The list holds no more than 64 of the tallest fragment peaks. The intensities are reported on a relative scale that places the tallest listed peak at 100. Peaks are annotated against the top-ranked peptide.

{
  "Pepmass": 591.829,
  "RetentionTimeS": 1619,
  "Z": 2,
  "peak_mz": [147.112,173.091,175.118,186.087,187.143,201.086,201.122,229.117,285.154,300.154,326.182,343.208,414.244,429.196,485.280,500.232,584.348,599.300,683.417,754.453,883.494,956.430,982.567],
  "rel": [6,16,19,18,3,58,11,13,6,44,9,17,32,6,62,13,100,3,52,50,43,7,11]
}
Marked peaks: 175.118 -> y(1) | 343.208 -> y(3) | 414.244 -> y(4) | 485.280 -> y(5) | 584.348 -> y(6) | 683.417 -> y(7) | 754.453 -> y(8) | 883.494 -> y(9) | 982.567 -> y(10) | 201.086 -> b(2) | 300.154 -> b(3) | 429.196 -> b(4) | 500.232 -> b(5) | 599.300 -> b(6) | 326.182 -> y(3)-NH3 | 173.091 -> a(2) | 201.122 -> internal EV-CO | 229.117 -> internal EV
Match: AEVEAVVAAPAR (confidence 99%)
Formula: C51H87N15O17
Theoretical neutral mass: 1181.6404 Da
Matched intensity: 93%
Cleavages seen: 9 of 11
Observed mass: 1181.643 Da

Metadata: Digestion protease: trypsin. Data acquired on Q Exactive HF.